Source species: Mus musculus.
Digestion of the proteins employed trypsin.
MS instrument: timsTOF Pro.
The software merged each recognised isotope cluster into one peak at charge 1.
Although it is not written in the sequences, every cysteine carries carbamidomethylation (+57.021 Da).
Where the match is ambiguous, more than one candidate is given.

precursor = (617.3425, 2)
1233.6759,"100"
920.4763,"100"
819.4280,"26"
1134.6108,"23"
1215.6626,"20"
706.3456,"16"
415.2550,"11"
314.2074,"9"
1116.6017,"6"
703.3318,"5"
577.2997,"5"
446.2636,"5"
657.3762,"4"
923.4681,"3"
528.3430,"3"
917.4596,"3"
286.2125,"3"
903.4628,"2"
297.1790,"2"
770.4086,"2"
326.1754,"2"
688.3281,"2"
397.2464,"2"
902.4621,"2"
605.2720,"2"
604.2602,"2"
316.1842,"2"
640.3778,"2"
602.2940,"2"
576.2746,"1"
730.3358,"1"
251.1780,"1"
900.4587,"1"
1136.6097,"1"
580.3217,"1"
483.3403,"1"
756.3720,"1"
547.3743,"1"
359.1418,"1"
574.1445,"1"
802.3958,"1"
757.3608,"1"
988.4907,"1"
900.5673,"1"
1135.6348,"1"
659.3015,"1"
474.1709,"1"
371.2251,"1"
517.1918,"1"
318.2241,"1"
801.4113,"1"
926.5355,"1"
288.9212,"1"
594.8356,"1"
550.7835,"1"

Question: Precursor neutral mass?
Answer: The neutral mass is 1232.670 Da, from (m/z − 1.00728) × 2.

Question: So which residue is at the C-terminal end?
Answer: It is lysine (K).

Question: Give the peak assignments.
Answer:
mz,ion
446.26,y4
577.30,y5 +M
706.35,y6 +E
819.43,y7 +L
920.48,y8 +T
1134.61,y9 +K[+86.0368]
314.21,b2 +VK[+86.0368]
415.26,b3 +T
528.34,b4 +L
657.38,b5 +E
917.46,b7 +ME
688.33,y6-H2O
801.41,y7-H2O
802.40,y7-NH3
902.46,y8-H2O
903.46,y8-NH3
1116.60,y9-H2O
297.18,b2-NH3
397.25,b3-H2O
770.41,b6-H2O
286.21,a2
1233.68,precursor
316.18,int K[+86.0368]T

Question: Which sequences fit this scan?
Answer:
  VK[+86.0368]TLEMEVAK, 90%

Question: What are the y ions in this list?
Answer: y4, y5, y6, y7, y8 and y9.

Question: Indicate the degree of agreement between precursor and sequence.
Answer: The calculated m/z equals 617.3416; accordingly, the error equals +1.5 ppm.